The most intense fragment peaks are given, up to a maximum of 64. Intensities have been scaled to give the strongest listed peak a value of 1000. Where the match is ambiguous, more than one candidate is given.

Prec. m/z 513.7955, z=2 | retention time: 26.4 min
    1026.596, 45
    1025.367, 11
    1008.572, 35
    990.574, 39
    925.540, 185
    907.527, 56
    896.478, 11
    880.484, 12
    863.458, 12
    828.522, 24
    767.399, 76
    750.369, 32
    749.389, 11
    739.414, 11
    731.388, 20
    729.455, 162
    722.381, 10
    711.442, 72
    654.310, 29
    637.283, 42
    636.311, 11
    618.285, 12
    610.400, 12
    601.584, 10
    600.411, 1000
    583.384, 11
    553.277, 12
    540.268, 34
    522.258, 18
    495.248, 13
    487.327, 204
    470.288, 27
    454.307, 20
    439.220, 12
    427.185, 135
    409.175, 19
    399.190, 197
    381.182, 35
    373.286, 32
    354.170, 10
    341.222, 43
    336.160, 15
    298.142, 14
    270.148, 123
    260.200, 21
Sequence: TN(-nh3)VEINILK
Reliability: 0.75
Fragment annotation:
* 260.200 = y2
* 270.148 = a3
* 298.142 = b3
* 341.222 = int INI
* 373.286 = y3
* 399.190 = a4
* 409.175 = b4-H2O
* 427.185 = b4
* 439.220 = int N(-nh3)VEI
* 454.307 = int INIL
* 487.327 = y4
* 522.258 = b5-H2O
* 540.268 = b5
* 583.384 = y5-NH3
* 600.411 = y5
* 637.283 = b6-NH3
* 654.310 = b6
* 711.442 = y6-H2O
* 729.455 = y6
* 749.389 = b7-H2O
* 750.369 = b7-NH3
* 767.399 = b7
* 828.522 = y7
* 863.458 = b8-NH3
* 880.484 = b8
* 907.527 = y8-H2O
* 925.540 = y8
* 1026.596 = precursor

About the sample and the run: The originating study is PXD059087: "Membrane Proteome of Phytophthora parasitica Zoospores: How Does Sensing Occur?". Derived from Phytophthora nicotianae. Conditions of this sample: material: zoospore flagella membrane fraction; time: zoospore stage; medium: V8 liquid medium, then 2% water agar for 7 days, zoospores released in water; extract: membrane-enriched (Mem-PER), SDS-PAGE gel band in-gel tryptic digest. Digestion: trypsin. Instrument | timsTOF Pro.